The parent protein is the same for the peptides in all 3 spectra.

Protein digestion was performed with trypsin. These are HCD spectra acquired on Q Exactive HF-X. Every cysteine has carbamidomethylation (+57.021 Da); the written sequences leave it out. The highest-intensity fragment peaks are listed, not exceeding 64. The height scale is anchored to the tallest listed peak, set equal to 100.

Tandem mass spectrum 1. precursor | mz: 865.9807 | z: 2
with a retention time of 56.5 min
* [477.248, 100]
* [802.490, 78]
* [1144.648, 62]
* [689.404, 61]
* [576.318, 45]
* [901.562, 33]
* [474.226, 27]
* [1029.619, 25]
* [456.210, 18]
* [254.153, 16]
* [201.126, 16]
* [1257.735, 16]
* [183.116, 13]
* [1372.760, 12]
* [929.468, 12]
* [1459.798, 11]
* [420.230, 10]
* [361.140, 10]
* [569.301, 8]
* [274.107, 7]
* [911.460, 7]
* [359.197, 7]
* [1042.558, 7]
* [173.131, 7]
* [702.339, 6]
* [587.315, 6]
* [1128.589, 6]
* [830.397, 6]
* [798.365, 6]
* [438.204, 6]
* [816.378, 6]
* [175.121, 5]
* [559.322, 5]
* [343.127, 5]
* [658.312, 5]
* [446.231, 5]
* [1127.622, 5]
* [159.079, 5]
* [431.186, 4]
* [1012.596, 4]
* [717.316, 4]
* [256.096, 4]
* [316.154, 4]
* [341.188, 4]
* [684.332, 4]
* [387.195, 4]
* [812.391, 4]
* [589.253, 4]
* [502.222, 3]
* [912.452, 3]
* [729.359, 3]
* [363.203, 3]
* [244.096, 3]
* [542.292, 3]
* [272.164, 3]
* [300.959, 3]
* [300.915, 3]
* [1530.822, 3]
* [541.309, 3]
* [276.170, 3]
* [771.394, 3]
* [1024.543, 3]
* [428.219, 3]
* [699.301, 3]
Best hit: LSASDIDQVILVGGSTR
P(correct): 99%
Alternatives: none close
Labelled peaks:
159.079: int SA
173.131: a2
175.121: y1
183.116: b2-H2O
201.126: b2
244.096: int DQ
254.153: b3-H2O
256.096: int ASD-H2O
272.164: b3
274.107: int ASD
276.170: y2
316.154: int SDI
341.188: b4-H2O
359.197: b4
361.140: int SASD
363.203: y3
387.195: int ASDI
420.230: y4
431.186: int SDID
446.231: a5
456.210: b5-H2O
474.226: b5
477.248: y5
569.301: b6-H2O
576.318: y6
587.315: b6
684.332: b7-H2O
689.404: y7
702.339: b7
802.490: y8
812.391: b8-H2O
830.397: b8
901.562: y9
911.460: b9-H2O
929.468: b9
1012.596: y10-NH3
1024.543: b10-H2O
1029.619: y10
1042.558: b10
1127.622: y11-NH3
1144.648: y11
1257.735: y12
1372.760: y13
1459.798: y14
1530.822: y15

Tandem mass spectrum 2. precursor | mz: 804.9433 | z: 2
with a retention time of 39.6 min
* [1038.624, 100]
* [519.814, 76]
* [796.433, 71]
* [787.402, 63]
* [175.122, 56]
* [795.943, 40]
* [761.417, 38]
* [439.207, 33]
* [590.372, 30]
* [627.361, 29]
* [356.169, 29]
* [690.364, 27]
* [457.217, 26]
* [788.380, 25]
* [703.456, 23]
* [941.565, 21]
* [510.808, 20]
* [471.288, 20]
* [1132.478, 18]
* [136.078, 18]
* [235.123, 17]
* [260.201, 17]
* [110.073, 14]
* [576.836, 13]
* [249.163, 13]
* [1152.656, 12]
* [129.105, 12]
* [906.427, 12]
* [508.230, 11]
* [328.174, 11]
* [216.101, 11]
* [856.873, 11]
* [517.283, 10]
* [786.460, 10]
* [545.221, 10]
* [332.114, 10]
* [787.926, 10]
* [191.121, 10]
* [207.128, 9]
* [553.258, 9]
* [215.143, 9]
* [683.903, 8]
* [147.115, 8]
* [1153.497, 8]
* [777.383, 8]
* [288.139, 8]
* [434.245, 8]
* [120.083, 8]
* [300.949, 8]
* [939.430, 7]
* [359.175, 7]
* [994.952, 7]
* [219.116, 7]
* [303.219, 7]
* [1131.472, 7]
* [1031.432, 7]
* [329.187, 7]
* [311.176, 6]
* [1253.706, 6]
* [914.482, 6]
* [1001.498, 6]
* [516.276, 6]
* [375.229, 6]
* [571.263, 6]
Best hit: (-17.03)-QMITNPHTISSIKR
P(correct): 99%
Alternatives: none close
Labelled peaks:
110.073: imm. H
175.122: y1
207.128: int PH-CO
215.143: int IT
216.101: int TN
235.123: int PH
303.219: y2
311.176: int ITN-H2O
328.174: a3
329.187: int ITN
356.169: b3
439.207: b4-H2O
457.217: b4
471.288: y8(2+)
510.808: y9-H2O(2+)
519.814: y9(2+)
553.258: b5-H2O
571.263: b5
576.836: y10(2+)
590.372: y5
627.361: y11(2+)
683.903: y12(2+)
703.456: y6
795.943: precursor-H2O(2+)
796.433: precursor-NH3(2+)
906.427: b8
941.565: y8
1001.498: b9-H2O
1038.624: y9
1152.656: y10
1253.706: y11

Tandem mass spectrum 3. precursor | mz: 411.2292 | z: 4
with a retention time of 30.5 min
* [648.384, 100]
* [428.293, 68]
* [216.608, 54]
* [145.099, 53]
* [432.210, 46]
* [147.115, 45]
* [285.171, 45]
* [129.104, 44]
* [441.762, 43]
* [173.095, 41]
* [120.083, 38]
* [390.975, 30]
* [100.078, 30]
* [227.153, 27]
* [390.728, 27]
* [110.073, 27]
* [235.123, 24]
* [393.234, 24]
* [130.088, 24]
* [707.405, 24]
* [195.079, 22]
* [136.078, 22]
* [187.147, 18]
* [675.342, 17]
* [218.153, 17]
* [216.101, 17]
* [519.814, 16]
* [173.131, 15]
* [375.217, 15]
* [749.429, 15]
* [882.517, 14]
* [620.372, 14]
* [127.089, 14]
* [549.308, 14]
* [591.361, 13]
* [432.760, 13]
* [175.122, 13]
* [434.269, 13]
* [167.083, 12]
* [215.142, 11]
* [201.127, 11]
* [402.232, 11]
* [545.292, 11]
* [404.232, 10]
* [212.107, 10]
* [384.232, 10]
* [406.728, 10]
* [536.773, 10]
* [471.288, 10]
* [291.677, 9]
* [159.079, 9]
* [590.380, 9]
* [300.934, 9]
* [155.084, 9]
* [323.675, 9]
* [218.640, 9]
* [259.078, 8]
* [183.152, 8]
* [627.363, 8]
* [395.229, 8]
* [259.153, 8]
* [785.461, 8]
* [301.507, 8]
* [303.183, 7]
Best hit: RQM(+15.99)ITNPHTISSIK
P(correct): 99%
Alternatives: none close
Labelled peaks:
110.073: imm. H
129.104: y1-H2O
130.088: y1-NH3
147.115: y1
216.608: b3(2+)
285.171: b2
323.675: b5(2+)
384.232: y7-H2O(2+)
393.234: y7(2+)
395.229: precursor-CH4SO(4+)
404.232: y11(3+)
406.728: precursor-H2O(4+)
432.210: b3
432.760: y8-H2O(2+)
434.269: y4
441.762: y8(2+)
545.292: b4
549.308: y10(2+)
785.461: y7
882.517: y8

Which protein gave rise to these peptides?
Chaperone protein DnaK (dnaK, A0A1D2KP24, Brochothrix thermosphacta).

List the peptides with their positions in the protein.
RQMITNPHTISSIK (55-68), QMITNPHTISSIKR (56-69), LSASDIDQVILVGGSTR (299-315).

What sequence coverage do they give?
32 of 612 residues; coverage 5%.